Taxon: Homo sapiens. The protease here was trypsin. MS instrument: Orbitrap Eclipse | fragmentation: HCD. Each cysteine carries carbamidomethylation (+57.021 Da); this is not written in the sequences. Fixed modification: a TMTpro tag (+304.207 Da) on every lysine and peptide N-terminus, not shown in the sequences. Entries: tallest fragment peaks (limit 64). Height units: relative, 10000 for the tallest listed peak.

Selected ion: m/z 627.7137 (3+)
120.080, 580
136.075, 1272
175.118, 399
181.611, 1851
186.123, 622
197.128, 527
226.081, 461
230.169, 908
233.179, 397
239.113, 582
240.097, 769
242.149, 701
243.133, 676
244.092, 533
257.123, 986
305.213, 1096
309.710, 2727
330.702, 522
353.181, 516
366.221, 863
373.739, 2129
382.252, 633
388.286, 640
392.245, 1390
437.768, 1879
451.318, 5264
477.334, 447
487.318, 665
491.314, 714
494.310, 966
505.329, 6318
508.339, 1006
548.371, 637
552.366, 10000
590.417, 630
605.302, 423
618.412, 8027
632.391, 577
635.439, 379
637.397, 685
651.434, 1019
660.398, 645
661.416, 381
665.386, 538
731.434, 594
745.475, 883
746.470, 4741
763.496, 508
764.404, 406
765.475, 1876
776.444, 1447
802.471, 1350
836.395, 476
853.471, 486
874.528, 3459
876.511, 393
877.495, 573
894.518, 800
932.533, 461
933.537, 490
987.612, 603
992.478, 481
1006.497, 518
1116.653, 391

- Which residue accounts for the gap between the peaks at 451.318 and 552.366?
  The residue matching the gap of 101.048 is threonine (T), residue mass 101.048.

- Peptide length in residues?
  11 residues.

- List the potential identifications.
  SLLQQLENVTK (confidence 0.99)

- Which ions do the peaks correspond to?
  226.081 EN-H2O internal; 242.149 LQ internal; 243.133 LE internal; 244.092 EN internal; 257.123 QQ internal; 305.213 whole tag; 392.245 b1; 451.318 y1; 477.334 a2; 487.318 b2-H2O; 505.329 b2; 552.366 y2; 590.417 a3; 618.412 b3; 651.434 y3; 746.470 b4; 765.475 y4; 874.528 b5; 876.511 y5-H2O; 877.495 y5-NH3; 894.518 y5; 987.612 b6; 1116.653 b7

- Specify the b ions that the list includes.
  b1, b2, b3, b4, b5, b6 and b7.